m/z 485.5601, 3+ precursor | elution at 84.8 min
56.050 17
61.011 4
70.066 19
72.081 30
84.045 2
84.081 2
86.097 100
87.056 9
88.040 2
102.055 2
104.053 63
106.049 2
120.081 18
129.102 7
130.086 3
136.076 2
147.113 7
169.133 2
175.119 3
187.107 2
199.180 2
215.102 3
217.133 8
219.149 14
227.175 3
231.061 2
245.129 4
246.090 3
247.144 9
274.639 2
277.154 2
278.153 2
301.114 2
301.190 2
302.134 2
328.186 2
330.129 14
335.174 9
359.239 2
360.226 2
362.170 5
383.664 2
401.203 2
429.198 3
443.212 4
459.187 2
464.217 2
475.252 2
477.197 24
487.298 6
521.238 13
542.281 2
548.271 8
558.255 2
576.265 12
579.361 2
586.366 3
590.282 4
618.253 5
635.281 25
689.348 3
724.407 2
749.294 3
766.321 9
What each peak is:
m/z 147.113: y1
m/z 278.153: y2
m/z 335.174: y3
m/z 464.217: y4
m/z 521.238: y5
m/z 635.281: y6
m/z 766.321: y7
m/z 383.664: y7 2+
m/z 247.144: b2
m/z 362.170: b3
m/z 477.197: b4
m/z 576.265: b5
m/z 689.348: b6
m/z 129.102: y1-H2O
m/z 130.086: y1-NH3
m/z 618.253: y6-NH3
m/z 749.294: y7-NH3
m/z 459.187: b4-H2O
m/z 558.255: b5-H2O
m/z 219.149: a2
m/z 548.271: a5
m/z 187.107: internal-VD-CO
m/z 215.102: internal-VD
m/z 231.061: internal-DD
m/z 246.090: internal-MN
m/z 301.114: internal-NGE
m/z 328.186: internal-DVL
m/z 330.129: internal-VDD
m/z 429.198: internal-VDDV
m/z 443.212: internal-DDVL
m/z 72.081: immonium V
m/z 84.045: immonium E-H2O
m/z 84.081: immonium K-NH3
m/z 86.097: immonium L/I
m/z 87.056: immonium N
m/z 88.040: immonium D
m/z 102.055: immonium E
m/z 104.053: immonium M
m/z 120.081: immonium F
Top candidate: FVDDVLMNGEGMK
Probability: 99%
Alternatives: none close
Mods: none | Elemental formula: C62H99N15O21S2 | Theoretical neutral mass: 1453.6581 Da | Precursor error: +0.2 ppm | Intensity explained: 81% | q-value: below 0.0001 | Species: Cryptococcus neoformans | Observed mass: 1453.658 Da | Stretches of unproven order: F1-V2

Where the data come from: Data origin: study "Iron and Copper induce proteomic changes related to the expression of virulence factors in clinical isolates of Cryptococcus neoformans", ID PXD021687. Species: Cryptococcus neoformans VNI. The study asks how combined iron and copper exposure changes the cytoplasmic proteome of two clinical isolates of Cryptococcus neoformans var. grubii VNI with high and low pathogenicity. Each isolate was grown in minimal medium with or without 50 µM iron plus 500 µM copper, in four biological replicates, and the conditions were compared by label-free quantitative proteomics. Proteins were subjected to digestion with trypsin. What were the spectra measured on? Q Exactive HF.